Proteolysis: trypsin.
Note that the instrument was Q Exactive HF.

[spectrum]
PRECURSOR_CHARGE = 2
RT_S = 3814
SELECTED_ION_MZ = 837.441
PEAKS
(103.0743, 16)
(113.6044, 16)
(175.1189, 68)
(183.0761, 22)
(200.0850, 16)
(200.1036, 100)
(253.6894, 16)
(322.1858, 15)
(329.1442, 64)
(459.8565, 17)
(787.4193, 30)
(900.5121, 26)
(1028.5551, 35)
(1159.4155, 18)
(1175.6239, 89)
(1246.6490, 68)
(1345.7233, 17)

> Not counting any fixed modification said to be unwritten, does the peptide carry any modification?
Modifications to report: none.

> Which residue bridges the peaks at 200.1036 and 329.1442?
The gap amounts to 129.0406; the matching residue is glutamate (E) at residue mass 129.0426.

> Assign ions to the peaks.
200.1036: b2; 1175.6239: y9; 175.1189: y1; 1246.6490: y10; 329.1442: b3; 1028.5551: y8; 787.4193: y6; 900.5121: y7; 183.0761: b2-NH3; 1345.7233: y11

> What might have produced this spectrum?
AQEVAFQLAQNWIR
Match confidence: very high, 99%
Runners-up: n/a

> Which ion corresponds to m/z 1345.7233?
The ion y11 accounts for m/z 1345.7233: the last 11 residues (VAFQLAQNWIR), charge 1+.